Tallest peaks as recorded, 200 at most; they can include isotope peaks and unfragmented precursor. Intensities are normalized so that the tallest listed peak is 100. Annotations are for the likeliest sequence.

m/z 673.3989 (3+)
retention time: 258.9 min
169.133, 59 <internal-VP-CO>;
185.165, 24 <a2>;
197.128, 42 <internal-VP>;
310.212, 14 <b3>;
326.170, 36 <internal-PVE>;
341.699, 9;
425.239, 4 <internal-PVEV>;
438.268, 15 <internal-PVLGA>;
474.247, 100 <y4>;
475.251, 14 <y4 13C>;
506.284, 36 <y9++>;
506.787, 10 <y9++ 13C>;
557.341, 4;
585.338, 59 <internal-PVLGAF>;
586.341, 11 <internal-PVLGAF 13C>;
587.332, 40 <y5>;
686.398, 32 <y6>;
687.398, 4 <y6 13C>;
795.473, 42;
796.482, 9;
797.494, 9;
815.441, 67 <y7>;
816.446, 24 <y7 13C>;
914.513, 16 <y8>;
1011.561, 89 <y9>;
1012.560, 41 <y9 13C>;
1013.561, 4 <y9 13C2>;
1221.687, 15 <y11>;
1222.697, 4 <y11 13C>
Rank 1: LVPVLGAFPLPVEVIPMAR, probability 90%
Matched intensity: 91%
Bonds covered: 8 of 18
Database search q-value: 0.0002
Protein: Ribose-5-phosphate isomerase A (rpiA, Q88CN0)
Position in protein: 126-144
Taxon: Pseudomonas putida
Order not fixed by the main ion series: L1-P3, V4-F8, P9-L10, P16-R19

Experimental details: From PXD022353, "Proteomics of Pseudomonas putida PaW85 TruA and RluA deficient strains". Species of origin: Pseudomonas putida KT2440. Sample details: strain: PaW85 (KT2440 isogenic); material: whole cells; genotype: wild type; medium: M9 glucose + casamino acids; time: mid-log phase. Digestion of the proteins employed trypsin. The mass spectrometer used for acquisition was LTQ Orbitrap XL.